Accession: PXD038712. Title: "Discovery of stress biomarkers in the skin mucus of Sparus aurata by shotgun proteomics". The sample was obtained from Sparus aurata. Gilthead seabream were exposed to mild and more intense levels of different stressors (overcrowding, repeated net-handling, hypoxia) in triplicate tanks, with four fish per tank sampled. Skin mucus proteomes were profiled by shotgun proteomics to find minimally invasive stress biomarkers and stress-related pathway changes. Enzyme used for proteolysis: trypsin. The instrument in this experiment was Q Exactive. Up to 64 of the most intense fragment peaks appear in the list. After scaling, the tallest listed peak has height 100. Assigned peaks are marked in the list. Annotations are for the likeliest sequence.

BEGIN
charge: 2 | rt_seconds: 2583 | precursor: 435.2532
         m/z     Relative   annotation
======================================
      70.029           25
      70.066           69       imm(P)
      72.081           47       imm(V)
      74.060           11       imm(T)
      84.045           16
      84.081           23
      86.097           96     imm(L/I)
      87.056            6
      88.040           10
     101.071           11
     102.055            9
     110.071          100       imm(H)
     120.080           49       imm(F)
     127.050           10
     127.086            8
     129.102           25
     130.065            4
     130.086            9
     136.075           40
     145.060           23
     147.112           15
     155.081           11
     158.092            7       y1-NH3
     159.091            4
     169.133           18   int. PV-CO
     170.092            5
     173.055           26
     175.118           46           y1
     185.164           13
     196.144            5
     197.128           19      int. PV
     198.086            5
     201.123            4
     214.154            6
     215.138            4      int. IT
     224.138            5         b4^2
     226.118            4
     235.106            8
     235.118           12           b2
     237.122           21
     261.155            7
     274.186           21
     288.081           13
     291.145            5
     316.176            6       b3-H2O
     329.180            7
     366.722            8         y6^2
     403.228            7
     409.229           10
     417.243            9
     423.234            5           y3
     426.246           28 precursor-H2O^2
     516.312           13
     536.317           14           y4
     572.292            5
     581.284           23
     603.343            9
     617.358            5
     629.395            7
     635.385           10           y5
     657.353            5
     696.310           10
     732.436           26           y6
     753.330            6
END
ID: HPVITFR (secure)
Modifications: none | Elemental formula: C41H64N12O9 | Theoretical neutral mass: 868.4919 Da | Error: -0.1 ppm | Cleavages seen: 5 of 6 | Measured neutral mass: 868.492 Da | Residues whose order the peaks leave open: T5-F6